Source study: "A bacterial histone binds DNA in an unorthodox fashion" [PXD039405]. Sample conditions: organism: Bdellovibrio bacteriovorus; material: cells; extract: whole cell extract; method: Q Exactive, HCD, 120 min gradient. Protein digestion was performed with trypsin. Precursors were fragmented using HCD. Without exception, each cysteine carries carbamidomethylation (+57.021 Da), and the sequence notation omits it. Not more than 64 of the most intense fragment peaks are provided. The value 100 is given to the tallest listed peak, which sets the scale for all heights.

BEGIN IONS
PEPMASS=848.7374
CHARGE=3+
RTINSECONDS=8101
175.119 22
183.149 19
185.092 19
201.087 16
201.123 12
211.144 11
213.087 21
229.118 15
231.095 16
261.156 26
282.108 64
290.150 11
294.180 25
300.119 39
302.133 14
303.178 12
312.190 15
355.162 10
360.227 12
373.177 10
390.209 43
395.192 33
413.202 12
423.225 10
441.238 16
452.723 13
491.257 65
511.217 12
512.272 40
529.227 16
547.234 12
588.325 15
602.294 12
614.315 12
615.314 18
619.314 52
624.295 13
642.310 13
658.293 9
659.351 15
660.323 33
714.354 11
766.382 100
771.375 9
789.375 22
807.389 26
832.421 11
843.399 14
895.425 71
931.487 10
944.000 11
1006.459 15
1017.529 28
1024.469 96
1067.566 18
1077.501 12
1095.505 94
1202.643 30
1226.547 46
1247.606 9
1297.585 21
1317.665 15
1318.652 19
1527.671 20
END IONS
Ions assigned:
175.119	y1 +R
303.178	y2 +Q
390.209	y3 +S
491.257	y4 +T
619.314	y5 +Q
766.382	y6 +F
895.425	y7 +E
1024.469	y8 +E
1095.505	y9 +A
1226.547	y10 +M
1297.585	y11 +A
1527.671	y13 +TE
229.118	b2 +ID
660.323	b7
807.389	b8 +F
1017.529	b10 +PI
1247.606	b12 +TE
1318.652	b13 +A
602.294	y5-NH3
1006.459	y8-H2O
1077.501	y9-H2O
355.162	b4-H2O
642.310	b7-H2O
789.375	b8-H2O
201.123	a2
183.149	PI-CO internal
201.087	EA internal
211.144	PI internal
213.087	TE-H2O internal
231.095	TE internal
294.180	PIT-H2O internal
302.133	TEA internal
312.190	PIT internal
512.272	PITEA internal
Candidate sequences:
* IDGSSTVFPITEAMAEEFQTSQR (prob. 99%)
Calculated monoisotopic mass: 2543.1850 Da | Mass error: +2.1 ppm | Bond coverage: 15 of 22 | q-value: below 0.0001 | Source protein: Phosphate-binding protein (B9G79_10625, A0A1Z3N950) | Organism: Bdellovibrio bacteriovorus | Stretches of unproven order: I1-D2, G3-V7, P9-I10, T11-E12